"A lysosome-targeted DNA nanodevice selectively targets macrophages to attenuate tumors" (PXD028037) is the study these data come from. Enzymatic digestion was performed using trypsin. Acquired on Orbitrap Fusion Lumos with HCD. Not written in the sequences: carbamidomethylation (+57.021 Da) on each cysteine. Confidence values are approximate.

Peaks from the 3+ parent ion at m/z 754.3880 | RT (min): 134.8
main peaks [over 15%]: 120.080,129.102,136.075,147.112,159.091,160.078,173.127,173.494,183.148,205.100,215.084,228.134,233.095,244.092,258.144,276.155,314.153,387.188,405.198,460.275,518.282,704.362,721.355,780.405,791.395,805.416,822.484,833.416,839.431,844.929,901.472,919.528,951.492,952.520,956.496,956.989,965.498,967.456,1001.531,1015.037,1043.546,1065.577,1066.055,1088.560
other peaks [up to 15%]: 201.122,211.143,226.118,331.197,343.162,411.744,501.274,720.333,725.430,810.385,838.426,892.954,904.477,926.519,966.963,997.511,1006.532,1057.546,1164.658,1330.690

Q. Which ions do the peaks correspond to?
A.
147.112	y(1)
276.155	y(2)
405.198	y(3)
518.282	y(4)
704.362	y(5)
791.395	y(6)
904.477	y(7)
1001.531	y(8)
501.274	y(8)++
1088.560	y(9)
1330.690	y(11)
780.405	y(13)++
844.929	y(14)++
901.472	y(15)++
965.498	y(16)++
1015.037	y(17)++
233.095	b(2)
129.102	y(1)-H2O
258.144	y(2)-H2O
387.188	y(3)-H2O
892.954	y(15)-NH3++
956.496	y(16)-H2O++
956.989	y(16)-NH3++
1006.532	y(17)-NH3++
215.084	b(2)-H2O
314.153	b(3)-H2O
205.100	a(2)
173.127	int(TV-CO)
183.148	int(PL-CO)
201.122	int(TV)
211.143	int(PL)
228.134	int(VQ)
159.091	imm(W)

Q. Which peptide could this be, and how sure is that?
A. MTVQLETQNKSPLSWIEEK (prob. 99%)